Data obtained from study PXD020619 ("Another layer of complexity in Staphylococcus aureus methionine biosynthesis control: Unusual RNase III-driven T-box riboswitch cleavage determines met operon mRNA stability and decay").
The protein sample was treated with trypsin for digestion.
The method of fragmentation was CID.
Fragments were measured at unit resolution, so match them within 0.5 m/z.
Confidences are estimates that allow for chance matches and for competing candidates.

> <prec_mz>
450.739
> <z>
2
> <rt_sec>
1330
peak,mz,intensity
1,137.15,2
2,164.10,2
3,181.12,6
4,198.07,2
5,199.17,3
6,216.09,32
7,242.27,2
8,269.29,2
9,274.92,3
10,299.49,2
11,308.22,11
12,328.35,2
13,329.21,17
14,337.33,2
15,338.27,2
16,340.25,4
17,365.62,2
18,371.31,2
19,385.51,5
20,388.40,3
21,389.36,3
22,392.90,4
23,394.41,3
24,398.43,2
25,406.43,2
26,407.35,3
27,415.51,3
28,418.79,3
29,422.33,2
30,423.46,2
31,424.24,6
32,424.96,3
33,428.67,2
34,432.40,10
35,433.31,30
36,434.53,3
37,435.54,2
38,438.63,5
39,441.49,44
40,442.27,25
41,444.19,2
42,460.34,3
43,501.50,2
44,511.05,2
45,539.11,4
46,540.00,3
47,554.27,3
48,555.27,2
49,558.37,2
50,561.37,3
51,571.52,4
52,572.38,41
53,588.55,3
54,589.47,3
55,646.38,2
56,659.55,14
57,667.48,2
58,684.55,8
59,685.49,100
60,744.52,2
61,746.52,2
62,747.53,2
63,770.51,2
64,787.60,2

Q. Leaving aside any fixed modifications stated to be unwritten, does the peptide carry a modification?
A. Yes, it has a heavy SILAC label on K8.

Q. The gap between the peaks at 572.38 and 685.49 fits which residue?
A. They sit 113.11 apart, and that matches leucine or isoleucine (L/I) (residue mass 113.08).

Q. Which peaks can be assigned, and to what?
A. y6 = 685.49, y5 = 572.38, b2 = 216.09, b3 = 329.21, y4-NH3 = 424.24, y3 = 340.25, b2-NH3 = 199.17, y7 2+ = 407.35, b5 = 561.37, b4 = 460.34, y5-H2O = 554.27, b7 = 746.52, y6-H2O = 667.48

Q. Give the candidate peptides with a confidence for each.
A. {"SQLMTANK(+8)": 0.99}

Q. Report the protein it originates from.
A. Small ribosomal subunit protein bS20 (rpsT, A6QHC8), residues 76 to 83.

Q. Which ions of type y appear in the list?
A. y3, y5, y6 and y7.

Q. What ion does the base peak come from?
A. Ion: y6. m/z: 685.49. Corresponds to the last 6 residues (LMTANK), charge 1+.